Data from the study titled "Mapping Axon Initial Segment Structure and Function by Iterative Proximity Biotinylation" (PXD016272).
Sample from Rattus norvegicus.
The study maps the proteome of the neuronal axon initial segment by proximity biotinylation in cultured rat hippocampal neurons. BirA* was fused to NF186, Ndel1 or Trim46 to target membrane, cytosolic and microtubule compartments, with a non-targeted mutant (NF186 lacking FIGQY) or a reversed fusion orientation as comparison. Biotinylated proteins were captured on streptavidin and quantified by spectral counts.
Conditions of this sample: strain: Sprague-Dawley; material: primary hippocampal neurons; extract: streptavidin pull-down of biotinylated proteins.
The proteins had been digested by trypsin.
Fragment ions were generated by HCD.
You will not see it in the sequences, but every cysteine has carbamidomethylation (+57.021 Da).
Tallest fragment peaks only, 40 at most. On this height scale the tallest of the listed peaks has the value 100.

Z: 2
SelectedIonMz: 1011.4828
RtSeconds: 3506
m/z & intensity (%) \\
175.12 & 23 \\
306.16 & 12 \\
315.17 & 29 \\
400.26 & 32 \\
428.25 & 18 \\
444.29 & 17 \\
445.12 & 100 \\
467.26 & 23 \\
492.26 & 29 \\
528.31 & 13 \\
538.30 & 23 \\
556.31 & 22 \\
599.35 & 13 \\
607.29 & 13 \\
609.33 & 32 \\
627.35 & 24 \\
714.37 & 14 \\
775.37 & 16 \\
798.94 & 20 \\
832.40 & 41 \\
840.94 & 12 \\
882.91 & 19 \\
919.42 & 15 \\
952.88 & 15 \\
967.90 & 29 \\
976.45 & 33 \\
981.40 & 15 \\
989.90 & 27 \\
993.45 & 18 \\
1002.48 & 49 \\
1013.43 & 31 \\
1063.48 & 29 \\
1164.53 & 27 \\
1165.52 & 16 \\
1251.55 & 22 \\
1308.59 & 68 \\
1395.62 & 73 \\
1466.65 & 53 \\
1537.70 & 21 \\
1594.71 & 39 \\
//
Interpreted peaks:
* 1395.62 = y15
* 1308.59 = y14
* 1466.65 = y16
* 1002.48 = precursor-H2O^2+
* 832.40 = y8
* 1594.71 = y18
* 976.45 = y10
* 400.26 = a5
* 609.33 = b8-H2O
* 492.26 = y4
* 1063.48 = y11
* 315.17 = b4
* 1164.53 = y12
* 627.35 = b8
* 538.30 = b7-H2O
* 467.26 = b6-H2O
* 175.12 = y1
* 1251.55 = y13
* 556.31 = b7
* 1537.70 = y17
* 882.91 = y20^2+
* 428.25 = b5
* 775.37 = y7
* 919.42 = y9
* 714.37 = b9
* 607.29 = y5
* 528.31 = a7
* 599.35 = a8
* 306.16 = y2
Peptide: SGLGLGAASGSTSGSGPADSVMR - high, 99%
Modified residues: none
Formula: C80H136N26O33S
Calculated monoisotopic mass: 2020.9484 Da
Mass error: +1.3 ppm
Matched intensity: 73%
Bonds covered: 18 of 22
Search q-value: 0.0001
Source protein: Microtubule-associated protein 6 (Map6, Q63560)
Residues: 98-120
Precursor neutral mass: 2020.951 Da